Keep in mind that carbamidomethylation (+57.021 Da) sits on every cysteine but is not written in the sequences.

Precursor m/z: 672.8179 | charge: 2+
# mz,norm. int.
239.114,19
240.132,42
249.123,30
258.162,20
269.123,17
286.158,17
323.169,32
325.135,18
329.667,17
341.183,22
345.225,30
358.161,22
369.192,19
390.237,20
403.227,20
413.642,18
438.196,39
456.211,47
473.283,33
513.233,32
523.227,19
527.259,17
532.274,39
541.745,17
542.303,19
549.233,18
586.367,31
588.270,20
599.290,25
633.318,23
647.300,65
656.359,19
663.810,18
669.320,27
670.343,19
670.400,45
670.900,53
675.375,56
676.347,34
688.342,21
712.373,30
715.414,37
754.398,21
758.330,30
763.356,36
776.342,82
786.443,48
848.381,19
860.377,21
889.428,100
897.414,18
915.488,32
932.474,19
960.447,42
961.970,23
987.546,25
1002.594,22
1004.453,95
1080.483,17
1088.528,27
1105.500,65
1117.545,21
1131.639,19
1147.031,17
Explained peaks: 240.132 = b(2), 323.169 = b(3)-H2O, 341.183 = b(3), 358.161 = DLE internal, 403.227 = y(3), 438.196 = b(4)-H2O, 456.211 = b(4), 532.274 = y(4), 647.300 = y(5), 663.810 = p-H2O++, 758.330 = y(6)-H2O, 776.342 = y(6), 889.428 = y(7), 1004.453 = y(8), 1105.500 = y(9)
Leading candidate: [-17.0265]-QKTDLEDELDR
Reliability: almost certain
Also possible: none in contention
Elemental formula: C55H89N15O24
Monoisotopic mass: 1343.6205 Da
Cleavages seen: 7 of 10
Measured neutral mass: 1343.621 Da

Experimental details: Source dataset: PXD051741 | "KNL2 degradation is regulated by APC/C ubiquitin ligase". The specimen is from Arabidopsis thaliana. Conditions of this sample: extract: IgG bead affinity purification, in-gel tryptic digest. For digestion, trypsin was used. MS/MS acquired on maXis.